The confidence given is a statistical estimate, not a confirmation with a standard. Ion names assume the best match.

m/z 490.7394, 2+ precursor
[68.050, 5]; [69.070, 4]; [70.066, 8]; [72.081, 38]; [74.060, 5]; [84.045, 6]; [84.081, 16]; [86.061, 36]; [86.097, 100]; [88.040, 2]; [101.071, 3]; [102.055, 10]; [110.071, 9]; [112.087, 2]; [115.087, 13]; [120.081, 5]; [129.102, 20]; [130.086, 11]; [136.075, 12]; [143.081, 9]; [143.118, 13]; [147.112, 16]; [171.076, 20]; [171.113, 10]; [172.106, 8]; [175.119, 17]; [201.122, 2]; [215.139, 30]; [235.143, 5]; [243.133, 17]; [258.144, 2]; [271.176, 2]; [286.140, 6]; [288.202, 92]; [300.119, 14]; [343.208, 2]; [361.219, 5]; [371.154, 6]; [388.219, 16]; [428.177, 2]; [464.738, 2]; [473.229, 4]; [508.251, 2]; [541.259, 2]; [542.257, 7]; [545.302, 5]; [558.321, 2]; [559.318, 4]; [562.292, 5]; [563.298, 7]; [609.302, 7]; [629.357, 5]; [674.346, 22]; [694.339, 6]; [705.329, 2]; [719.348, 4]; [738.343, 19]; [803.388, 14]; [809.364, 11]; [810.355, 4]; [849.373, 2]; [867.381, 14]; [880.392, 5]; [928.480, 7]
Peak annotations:
| m/z | ion |
|---|---|
| 175.119 | y1 +R |
| 361.219 | y3 +SV |
| 508.251 | y4 +M(+15.99) |
| 609.302 | y5 +T |
| 738.343 | y6 +E |
| 867.381 | y7 +E |
| 243.133 | b2 +IE |
| 473.229 | b4 +ET |
| 343.208 | y3-H2O |
| 545.302 | y5-CH4SO |
| 674.346 | y6-CH4SO |
| 803.388 | y7-CH4SO |
| 849.373 | y7-H2O |
| 215.139 | a2 |
| 72.081 | imm V |
| 74.060 | imm T |
| 84.045 | imm E-H2O |
| 86.097 | imm L/I |
| 102.055 | imm E |
| 112.087 | imm R-NH3 |
Likeliest peptide: IEETM(+15.99)SVR [high]
Molecular formula: C39H69N11O16S; Theoretical neutral mass: 979.4644 Da; Error: -0.2 ppm; Explained intensity: 42%; Cleavages seen: 6 of 7; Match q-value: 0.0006; Protein's organism: Mus musculus; Measured neutral mass: 979.464 Da; Order taken from the database: S6-V7

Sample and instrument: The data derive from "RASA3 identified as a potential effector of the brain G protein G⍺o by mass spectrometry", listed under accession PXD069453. The sample was sourced from Mus musculus. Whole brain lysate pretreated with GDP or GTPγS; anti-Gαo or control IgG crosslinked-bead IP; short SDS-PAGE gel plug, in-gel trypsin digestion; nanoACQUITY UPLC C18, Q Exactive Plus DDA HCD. Sample details: material: whole brain lysate immunoprecipitate; treatment: anti-Gαo IP, GTPγS; dose: 100 µM nucleotide; extract: gel plug in-gel tryptic digest. Proteins were proteolysed with trypsin. Tandem mass spectra were obtained on Q Exactive Plus.